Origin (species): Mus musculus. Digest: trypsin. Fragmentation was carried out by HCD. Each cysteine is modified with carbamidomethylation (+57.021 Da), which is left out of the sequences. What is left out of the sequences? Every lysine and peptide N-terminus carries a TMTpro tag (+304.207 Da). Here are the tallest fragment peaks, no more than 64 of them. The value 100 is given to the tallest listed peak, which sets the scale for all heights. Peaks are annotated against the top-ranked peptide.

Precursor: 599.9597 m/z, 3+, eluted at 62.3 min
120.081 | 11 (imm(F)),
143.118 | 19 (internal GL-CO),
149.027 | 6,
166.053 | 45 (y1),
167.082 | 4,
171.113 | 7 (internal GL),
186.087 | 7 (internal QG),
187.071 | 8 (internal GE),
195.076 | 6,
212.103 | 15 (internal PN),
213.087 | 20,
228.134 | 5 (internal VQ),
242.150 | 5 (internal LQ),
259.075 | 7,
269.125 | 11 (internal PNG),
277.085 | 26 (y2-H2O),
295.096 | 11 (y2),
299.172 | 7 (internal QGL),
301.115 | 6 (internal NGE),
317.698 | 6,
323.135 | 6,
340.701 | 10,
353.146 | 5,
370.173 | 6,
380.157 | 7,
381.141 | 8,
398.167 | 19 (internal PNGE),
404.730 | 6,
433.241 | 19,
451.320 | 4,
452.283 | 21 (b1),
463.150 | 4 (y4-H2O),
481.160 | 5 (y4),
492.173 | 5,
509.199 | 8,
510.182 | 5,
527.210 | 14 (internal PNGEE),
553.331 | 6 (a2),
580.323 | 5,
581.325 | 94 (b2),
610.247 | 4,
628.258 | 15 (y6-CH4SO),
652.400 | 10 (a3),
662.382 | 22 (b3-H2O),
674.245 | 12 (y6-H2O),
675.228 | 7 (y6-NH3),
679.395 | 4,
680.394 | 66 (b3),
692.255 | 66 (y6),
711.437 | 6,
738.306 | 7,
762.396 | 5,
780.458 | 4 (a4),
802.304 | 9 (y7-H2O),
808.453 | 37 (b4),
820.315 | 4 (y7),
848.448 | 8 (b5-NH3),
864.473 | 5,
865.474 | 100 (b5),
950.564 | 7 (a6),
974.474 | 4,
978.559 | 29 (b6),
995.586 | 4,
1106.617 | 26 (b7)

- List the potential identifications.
  FEVQGLQPNGEEM[Oxidation] 99%